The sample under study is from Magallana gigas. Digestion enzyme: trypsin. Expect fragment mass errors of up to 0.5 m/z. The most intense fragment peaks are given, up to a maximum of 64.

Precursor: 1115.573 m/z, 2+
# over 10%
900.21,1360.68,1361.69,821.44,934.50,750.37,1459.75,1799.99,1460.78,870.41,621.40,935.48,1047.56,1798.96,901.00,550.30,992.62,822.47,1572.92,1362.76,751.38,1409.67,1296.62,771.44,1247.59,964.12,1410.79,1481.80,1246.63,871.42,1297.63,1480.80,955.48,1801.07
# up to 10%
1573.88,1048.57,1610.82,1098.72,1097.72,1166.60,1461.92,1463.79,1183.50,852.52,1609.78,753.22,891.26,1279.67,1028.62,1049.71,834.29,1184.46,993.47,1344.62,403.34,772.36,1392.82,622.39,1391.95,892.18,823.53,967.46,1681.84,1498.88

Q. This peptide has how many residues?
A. Peptide length = 20 residues.

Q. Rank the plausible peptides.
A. SSEQPELVNQALLAEAFLDR
Estimated confidence: 0.99

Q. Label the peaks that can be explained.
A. 900.21 y16++, 1360.68 y12, 1361.69 y12 isotope, 821.44 y7, 934.50 y8, 750.37 y6, 1459.75 y13, 1460.78 y13 isotope, 870.41 b8, 621.40 y5, 935.48 y8 isotope, 1047.56 y9, 1798.96 y16, 550.30 y4, 822.47 y7 isotope, 1572.92 y14, 751.38 y6 isotope, 1409.67 b13, 1296.62 b12, 771.44 b7, 964.12 y17++, 1410.79 b13 isotope, 1481.80 b14 isotope, 1246.63 y11, 871.42 b8 isotope, 1297.63 b12 isotope, 1480.80 b14, 1573.88 y14 isotope, 1048.57 y9 isotope, 1166.60 b11-NH3, 1463.79 b14-NH3, 1183.50 b11, 852.52 b8-H2O, 1609.78 b15, 753.22 b7-H2O, 1279.67 b12-NH3, 1028.62 y18++, 1184.46 b11 isotope, 403.34 y3, 772.36 b7 isotope, 1392.82 b13-NH3, 622.39 y5 isotope, 967.46 b9-NH3

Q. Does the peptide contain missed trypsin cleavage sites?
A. Missed cleavages: none.

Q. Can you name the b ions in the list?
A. b7, b8, b11, b12, b13, b14 and b15.

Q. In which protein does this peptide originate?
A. Ubiquitin carboxyl-terminal hydrolase (CGI_10018382, K1R2Y0), residues 323 to 342 (other genes whose proteins hold it: 2).